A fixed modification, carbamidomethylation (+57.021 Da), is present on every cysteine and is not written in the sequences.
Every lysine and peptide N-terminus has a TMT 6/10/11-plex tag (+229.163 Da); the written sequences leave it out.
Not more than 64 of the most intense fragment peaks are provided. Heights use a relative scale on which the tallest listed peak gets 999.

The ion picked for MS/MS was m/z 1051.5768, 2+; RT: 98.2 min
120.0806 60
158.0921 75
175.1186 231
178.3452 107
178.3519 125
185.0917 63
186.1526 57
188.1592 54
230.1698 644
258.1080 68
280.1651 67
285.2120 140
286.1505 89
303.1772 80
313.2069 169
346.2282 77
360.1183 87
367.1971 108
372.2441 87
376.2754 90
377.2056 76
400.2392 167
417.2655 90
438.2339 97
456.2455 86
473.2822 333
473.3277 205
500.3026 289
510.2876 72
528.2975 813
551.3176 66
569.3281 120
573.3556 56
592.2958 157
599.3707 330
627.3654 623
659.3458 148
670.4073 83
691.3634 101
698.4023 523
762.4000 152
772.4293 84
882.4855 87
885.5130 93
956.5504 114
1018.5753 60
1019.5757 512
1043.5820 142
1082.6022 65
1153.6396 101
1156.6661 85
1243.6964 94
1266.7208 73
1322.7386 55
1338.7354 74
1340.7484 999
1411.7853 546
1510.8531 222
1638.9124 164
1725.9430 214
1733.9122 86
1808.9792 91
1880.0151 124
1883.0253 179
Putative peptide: M[Oxidation]SQVAPSLSALIGEAVGAR, firm
PTMs: oxidation on M1
Precursor mass error: -0.7 ppm
Matched intensity: 72%
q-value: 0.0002
Residues the ladder does not order: G13-E14, A15-V16, G17-A18
Identified fragments:
158.0921 → y1-NH3
175.1186 → y1
230.1698 → cleaved tag
258.1080 → GEA internal
286.1505 → y3-NH3
303.1772 → y3
377.2056 → b1
400.2392 → b2-CH4SO
456.2455 → PSLSA internal
473.2822 → y5
528.2975 → b3-CH4SO
569.3281 → PSLSAL internal
592.2958 → b3
627.3654 → b4-CH4SO
659.3458 → y7
691.3634 → b4
698.4023 → b5-CH4SO
762.4000 → b5
772.4293 → y8
882.4855 → b7-CH4SO
885.5130 → y9
956.5504 → y10
1019.5757 → prec-CH4SO²⁺
1043.5820 → y11
1082.6022 → b9-CH4SO
1153.6396 → b10-CH4SO
1156.6661 → y12
1243.6964 → y13
1266.7208 → b11-CH4SO
1322.7386 → y14-H2O
1340.7484 → y14
1411.7853 → y15
1510.8531 → y16
1638.9124 → y17
1725.9430 → y18

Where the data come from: Organisms in this study: Homo sapiens and Mus musculus. Sample conditions: material: patient-derived xenograft tumor; clinical group: ER-positive breast cancer; fraction: 04. Proteins were cut into peptides with trypsin. The peptide ions were fragmented by HCD; the mass spectrometer was LTQ Orbitrap.